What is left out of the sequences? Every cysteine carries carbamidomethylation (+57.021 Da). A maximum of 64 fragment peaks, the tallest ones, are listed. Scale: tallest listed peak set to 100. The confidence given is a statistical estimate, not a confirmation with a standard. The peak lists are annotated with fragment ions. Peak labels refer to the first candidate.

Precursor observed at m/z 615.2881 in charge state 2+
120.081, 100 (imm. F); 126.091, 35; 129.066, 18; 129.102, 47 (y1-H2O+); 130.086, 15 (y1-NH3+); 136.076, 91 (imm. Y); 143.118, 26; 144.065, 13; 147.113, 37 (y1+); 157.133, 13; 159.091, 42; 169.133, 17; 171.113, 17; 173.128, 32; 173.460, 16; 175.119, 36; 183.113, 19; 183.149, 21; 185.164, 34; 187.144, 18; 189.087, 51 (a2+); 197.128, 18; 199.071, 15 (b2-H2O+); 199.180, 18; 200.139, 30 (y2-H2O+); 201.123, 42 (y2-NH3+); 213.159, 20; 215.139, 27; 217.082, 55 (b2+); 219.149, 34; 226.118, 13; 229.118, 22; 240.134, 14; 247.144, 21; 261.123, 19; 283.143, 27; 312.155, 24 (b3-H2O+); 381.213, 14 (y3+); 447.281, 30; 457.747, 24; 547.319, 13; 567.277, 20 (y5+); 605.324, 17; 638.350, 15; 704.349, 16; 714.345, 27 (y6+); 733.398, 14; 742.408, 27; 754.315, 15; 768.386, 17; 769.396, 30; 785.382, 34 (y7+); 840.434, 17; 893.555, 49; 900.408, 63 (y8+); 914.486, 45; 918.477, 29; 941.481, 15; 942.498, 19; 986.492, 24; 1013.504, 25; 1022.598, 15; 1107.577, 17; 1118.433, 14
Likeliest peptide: DTLDAFADYAK 99%
Modified residues: none
Formula: C55H80N12O20
Mass error: +0.4 ppm
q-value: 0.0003
Neutral mass: 1228.562 Da
Order taken from the database: D1-T2, A7-D8, Y9-A10

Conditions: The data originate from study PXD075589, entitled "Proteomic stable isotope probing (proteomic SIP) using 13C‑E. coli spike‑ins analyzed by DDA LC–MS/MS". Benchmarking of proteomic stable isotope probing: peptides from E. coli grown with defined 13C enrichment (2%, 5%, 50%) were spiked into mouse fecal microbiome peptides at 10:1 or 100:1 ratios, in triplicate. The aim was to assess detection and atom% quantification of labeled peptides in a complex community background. Conditions of this sample: organism: mouse gut microbiome with Escherichia coli spike-in; material: feces peptides spiked with E. coli peptides; treatment: 13C-labeled E. coli peptide spike-in; dose: 2 atom% 13C. Digestion: trypsin. Data were collected with HCD fragmentation on Orbitrap Fusion.